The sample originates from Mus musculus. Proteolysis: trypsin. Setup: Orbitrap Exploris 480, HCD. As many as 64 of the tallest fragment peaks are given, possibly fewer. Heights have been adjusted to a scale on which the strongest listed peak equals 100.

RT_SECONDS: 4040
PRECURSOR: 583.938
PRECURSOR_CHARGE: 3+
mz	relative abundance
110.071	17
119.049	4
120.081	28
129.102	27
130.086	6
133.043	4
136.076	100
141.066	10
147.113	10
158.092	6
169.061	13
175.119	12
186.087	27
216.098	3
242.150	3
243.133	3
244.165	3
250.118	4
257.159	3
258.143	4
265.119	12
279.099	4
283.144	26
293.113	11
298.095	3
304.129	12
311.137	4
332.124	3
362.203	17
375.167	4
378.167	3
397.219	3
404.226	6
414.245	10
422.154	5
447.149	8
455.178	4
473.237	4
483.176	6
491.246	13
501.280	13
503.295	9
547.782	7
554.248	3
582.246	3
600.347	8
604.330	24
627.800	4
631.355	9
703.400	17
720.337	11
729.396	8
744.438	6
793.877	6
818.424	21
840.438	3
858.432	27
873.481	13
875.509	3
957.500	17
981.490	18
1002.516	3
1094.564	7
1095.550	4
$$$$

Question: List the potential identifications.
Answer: YFANC[+57.0215]HVEEVSPAAR
Chance of being right: 99%

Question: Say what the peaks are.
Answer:
- y1, 175.12
- y4, 414.25
- y5, 501.28
- y6, 600.35
- y7, 729.40
- y8, 858.43
- y9, 957.50
- y10, 1094.56
- y10 2+, 547.78
- y11 2+, 627.80
- y13 2+, 720.34
- y14 2+, 793.88
- b2, 311.14
- y1-NH3, 158.09
- y4-NH3, 397.22
- a2, 283.14
- internal AN, 186.09
- internal C[+57.0215]H, 298.10
- internal ANC[+57.0215]H, 483.18
- immonium H, 110.07
- immonium F, 120.08
- immonium C(cam), 133.04
- immonium Y, 136.08
Another precursor seems to contribute: YEELQVTAGR [z=2] - b2 293.11, y4 404.23, b3 422.15, y5 503.30, y6 631.36, y7 744.44, y8 873.48, y9 1002.52